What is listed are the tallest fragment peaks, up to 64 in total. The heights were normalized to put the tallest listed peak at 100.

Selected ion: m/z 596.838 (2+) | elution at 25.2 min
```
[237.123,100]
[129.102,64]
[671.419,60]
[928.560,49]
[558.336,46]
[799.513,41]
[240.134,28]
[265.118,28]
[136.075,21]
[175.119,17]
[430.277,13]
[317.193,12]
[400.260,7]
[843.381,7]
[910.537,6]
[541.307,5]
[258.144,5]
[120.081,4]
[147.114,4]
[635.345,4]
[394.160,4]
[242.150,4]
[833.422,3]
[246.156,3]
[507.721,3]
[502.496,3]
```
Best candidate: TYEKLQLAAR - secure, 99%
Elemental formula: C53H89N15O16; Protein match: Small ribosomal subunit protein uS2 (RPS2, Q8IJD4); Residues: 53-62; Taxon: Plasmodium falciparum; Observed mass: 1191.661 Da; Stretches of unproven order: T1-Y2
Marked peaks:
  175.119 y1
  246.156 y2
  317.193 y3
  430.277 y4
  558.336 y5
  671.419 y6
  799.513 y7
  400.260 y7++
  928.560 y8
  265.118 b2
  394.160 b3
  635.345 b5
  541.307 y5-NH3
  910.537 y8-H2O
  237.123 a2
  240.134 internal EK-H2O
  242.150 internal LQ
  258.144 internal EK
  136.075 immonium Y

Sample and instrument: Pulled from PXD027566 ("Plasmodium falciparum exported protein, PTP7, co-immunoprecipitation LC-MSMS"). The material is from Plasmodium falciparum 3D7. Sample details: material: infected red blood cells, mid-trophozoite stage; genotype: PTP7-GFP endogenous tag; treatment: GFP-Trap pull-down of PTP7-GFP; time: mid-trophozoite stage; medium: RPMI 1640 with human serum and AlbuMAX II, human red blood cells; extract: co-immunoprecipitation eluate (GFP-Trap). enzyme=trypsin. Mass spectrometer used: Q Exactive HF.